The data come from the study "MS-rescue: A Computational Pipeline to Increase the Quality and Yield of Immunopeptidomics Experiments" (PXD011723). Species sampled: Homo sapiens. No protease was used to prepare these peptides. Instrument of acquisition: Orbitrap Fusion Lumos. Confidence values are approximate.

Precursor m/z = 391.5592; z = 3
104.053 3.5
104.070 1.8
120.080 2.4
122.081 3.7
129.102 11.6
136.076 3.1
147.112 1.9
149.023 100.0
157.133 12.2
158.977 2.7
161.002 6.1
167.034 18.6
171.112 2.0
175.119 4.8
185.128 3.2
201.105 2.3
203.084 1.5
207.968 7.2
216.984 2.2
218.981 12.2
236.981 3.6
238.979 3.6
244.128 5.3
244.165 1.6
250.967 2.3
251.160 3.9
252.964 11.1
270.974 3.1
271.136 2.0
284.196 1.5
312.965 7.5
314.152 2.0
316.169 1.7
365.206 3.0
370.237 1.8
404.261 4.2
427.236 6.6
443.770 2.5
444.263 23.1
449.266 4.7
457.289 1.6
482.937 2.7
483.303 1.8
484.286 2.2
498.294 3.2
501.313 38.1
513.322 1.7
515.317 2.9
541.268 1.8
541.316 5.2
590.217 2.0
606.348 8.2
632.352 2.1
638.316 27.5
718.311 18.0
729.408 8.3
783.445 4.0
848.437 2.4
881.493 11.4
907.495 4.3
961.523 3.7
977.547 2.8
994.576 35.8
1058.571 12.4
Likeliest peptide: KMALPMPTKR
Conf.: 0.99
Also possible: none in contention
PTMs: none
Monoisotopic mass: 1171.6570 Da
Precursor mass error: -1.0 ppm
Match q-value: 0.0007
From protein: Disco-interacting protein 2 homolog B (DIP2B, Q9P265)
Residues: 118-127
Taxon: Homo sapiens
Measured neutral mass: 1171.656 Da
Residues the ladder does not order: K1-L4, T8-K9
Fragment assignments: y4 at 501.313, b4 at 444.263, y6 at 729.408, b4-NH3 at 427.236, b5 at 541.316, y1 at 175.119, y3 at 404.261, y4 2+ at 251.160, imm. M at 104.053, y6 2+ at 365.206, y4-NH3 at 484.286, y5 at 632.352, b3-NH3 at 314.152, y4-H2O at 483.303, a5 at 513.322, internal MAL at 316.169